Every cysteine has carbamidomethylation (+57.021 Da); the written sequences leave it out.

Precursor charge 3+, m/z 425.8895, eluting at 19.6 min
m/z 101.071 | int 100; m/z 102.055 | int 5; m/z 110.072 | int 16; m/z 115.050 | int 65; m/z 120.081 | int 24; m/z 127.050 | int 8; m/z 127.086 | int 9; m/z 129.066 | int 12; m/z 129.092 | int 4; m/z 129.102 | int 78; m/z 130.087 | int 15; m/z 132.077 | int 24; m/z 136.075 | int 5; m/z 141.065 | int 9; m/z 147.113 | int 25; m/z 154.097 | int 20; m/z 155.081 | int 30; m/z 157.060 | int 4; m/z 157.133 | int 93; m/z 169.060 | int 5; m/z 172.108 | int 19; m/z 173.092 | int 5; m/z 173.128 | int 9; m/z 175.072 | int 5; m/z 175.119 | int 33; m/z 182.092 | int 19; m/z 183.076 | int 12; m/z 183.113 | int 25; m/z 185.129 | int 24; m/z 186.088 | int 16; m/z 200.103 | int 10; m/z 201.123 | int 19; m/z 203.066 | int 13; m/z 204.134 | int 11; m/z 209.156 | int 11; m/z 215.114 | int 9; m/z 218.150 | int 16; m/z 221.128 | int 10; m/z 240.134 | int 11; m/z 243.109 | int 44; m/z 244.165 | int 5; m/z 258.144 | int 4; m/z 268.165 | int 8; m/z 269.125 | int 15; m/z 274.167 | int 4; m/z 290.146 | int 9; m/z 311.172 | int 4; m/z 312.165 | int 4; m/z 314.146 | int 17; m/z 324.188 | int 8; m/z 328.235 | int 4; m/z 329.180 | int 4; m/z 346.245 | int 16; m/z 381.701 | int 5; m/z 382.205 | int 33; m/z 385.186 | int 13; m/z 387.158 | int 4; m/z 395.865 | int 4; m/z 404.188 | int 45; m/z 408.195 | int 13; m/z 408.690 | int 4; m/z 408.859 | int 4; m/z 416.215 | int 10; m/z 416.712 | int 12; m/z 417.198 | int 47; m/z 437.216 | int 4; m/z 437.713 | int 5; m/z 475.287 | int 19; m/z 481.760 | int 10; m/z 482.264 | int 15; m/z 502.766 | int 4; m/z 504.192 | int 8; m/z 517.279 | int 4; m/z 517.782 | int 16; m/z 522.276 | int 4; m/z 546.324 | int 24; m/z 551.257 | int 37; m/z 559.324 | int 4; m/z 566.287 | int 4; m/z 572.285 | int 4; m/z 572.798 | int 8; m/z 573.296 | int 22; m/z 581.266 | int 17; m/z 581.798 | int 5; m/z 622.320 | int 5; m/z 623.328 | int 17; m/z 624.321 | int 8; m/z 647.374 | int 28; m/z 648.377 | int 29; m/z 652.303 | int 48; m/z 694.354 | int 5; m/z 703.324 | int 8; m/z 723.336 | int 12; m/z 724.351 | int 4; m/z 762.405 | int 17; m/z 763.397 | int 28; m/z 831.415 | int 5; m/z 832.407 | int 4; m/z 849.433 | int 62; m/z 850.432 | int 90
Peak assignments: y1+ +K = 147.113, y2+ +A = 218.150, y3+ +K = 346.245, y4+ +E = 475.287, y5+ +A = 546.324, y6+ +T = 647.374, y6++ = 324.188, y7+ +D = 762.405, y7++ = 381.701, y8+ +S = 849.433, y9++ +I = 481.760, y10++ +A = 517.279, b2+ +GG = 115.050, b3+ +Q = 243.109, b4+ +A = 314.146, y1-H2O+ = 129.102, y1-NH3+ = 130.087, y2-NH3+ = 201.123, y3-H2O+ = 328.235, y8-H2O+ = 831.415, y8-NH3+ = 832.407, y8-H2O++ = 416.215, y11-NH3++ = 572.798, a3+ = 215.114, int. AEK-H2O = 311.172, int. AEK = 329.180, int. ISDT = 417.198, immonium Q = 101.071, immonium E = 102.055
Sequences that fit:
1. GGQAISDTAEKAK (confident, 99%)
Modifications: none; Formula: C52H90N16O21; Error: +0.0 ppm; Explained intensity: 38%; Stretches of unproven order: none

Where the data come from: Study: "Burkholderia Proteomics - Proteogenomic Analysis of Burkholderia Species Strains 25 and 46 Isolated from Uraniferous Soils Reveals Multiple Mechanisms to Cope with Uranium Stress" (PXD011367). Taxon: Burkholderia sp. H5.7(2011). Recorded for this sample: strain: SRS-46; genome: SAMN08567954; material: cells; treatment: uranyl nitrate; dose: 1000 µM uranium; time: 1 day; medium: 4 M medium with 0.04% yeast extract. Cleavage enzyme: trypsin. Note that the instrument was Q Exactive.